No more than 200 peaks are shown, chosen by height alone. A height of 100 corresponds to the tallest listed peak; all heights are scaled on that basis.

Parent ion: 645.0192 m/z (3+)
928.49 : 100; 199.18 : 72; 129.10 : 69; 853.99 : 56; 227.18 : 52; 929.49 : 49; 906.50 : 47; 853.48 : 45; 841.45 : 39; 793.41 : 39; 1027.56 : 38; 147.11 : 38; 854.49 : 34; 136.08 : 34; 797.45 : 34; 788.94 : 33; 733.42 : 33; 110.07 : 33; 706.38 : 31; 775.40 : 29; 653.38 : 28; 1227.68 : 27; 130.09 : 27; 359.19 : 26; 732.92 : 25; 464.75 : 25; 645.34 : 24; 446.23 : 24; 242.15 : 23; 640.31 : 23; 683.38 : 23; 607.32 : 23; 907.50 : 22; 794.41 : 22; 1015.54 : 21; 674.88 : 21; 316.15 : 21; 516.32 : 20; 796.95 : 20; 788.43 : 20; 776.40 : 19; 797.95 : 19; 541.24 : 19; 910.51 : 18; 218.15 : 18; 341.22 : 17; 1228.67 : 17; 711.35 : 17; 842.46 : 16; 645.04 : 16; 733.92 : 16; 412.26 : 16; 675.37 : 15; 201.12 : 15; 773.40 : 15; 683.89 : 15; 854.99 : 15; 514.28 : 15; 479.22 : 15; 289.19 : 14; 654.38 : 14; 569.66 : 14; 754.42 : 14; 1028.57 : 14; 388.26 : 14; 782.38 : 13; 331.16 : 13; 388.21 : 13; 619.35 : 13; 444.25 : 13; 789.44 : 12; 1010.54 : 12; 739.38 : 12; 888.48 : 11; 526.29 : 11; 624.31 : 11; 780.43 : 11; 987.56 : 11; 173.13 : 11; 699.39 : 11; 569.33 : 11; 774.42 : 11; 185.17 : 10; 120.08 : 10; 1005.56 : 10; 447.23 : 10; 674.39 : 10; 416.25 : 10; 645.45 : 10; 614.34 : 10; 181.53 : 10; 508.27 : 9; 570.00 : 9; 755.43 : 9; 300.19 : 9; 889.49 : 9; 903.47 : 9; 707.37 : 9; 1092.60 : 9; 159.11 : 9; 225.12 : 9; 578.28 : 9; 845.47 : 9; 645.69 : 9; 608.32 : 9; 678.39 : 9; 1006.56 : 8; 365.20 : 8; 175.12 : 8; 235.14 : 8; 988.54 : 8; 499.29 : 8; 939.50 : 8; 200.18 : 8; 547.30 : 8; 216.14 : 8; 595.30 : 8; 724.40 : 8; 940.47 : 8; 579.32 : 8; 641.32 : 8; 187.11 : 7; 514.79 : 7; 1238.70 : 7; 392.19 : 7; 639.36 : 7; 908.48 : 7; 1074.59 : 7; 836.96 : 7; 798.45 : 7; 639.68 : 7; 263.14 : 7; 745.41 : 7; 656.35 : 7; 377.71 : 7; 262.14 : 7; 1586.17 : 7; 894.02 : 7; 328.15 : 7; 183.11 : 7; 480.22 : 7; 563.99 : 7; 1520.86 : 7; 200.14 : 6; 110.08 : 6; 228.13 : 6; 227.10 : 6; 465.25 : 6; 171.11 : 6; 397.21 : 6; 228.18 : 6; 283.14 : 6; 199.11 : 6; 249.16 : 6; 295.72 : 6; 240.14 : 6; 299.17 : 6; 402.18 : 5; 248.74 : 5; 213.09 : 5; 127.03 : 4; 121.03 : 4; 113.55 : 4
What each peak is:
147.11: y1
218.15: y2
289.19: y3
388.26: y4
516.32: y5
653.38: y6
754.42: y7
377.71: y7^2
841.45: y8
928.49: y9
464.75: y9^2
1027.56: y10
514.28: y10^2
1227.68: y12
614.34: y12^2
745.41: y14^2
216.14: b2
331.16: b3
444.25: b4
706.38: b6
793.41: b7
397.21: b7^2
906.50: b8
1005.56: b9
1092.60: b10
773.40: b14^2
129.10: y1-H2O
130.09: y1-NH3
200.14: y2-H2O
201.12: y2-NH3
499.29: y5-NH3
199.11: b2-NH3
775.40: b7-H2O
388.21: b7-H2O^2
987.56: b9-H2O
988.54: b9-NH3
1074.59: b10-H2O
416.25: a4
678.39: a6
159.11: internal-VS-CO
171.11: internal-VA
187.11: internal-VS
228.13: internal-QV
235.14: internal-YV-CO
242.15: internal-VAA
263.14: internal-YV
300.19: internal-VSL
316.15: internal-SDI
365.20: internal-HQV
392.19: internal-DIY
479.22: internal-SDIY
110.07: Imm-H
136.08: Imm-Y
465.25: y9^2 iso1
514.79: y10^2 iso1
654.38: y6 iso1
755.43: y7 iso1
776.40: b7-H2O iso1
794.41: b7 iso1
842.46: y8 iso1
907.50: b8 iso1
929.49: y9 iso1
1006.56: b9 iso1
1028.57: y10 iso1
1228.67: y12 iso1
Peptide: KSDIYVSLVSSTHQVAAK
Conf.: near certain, 99%
PTMs: none
Molecular formula: C85H141N23O28
Theoretical neutral mass: 1932.0316 Da
Mass error: +2.1 ppm
Protein match: Rab GDP dissociation inhibitor (Gdi, Q24349)

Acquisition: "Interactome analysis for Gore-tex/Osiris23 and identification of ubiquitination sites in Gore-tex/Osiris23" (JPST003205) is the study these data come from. In terms of species, the sample is from Drosophila melanogaster. Recorded for this sample: strain: Schneider 2 (S2) cells; material: cultured cells; medium: Sf-900II serum-free medium. Proteins were cut into peptides with trypsin.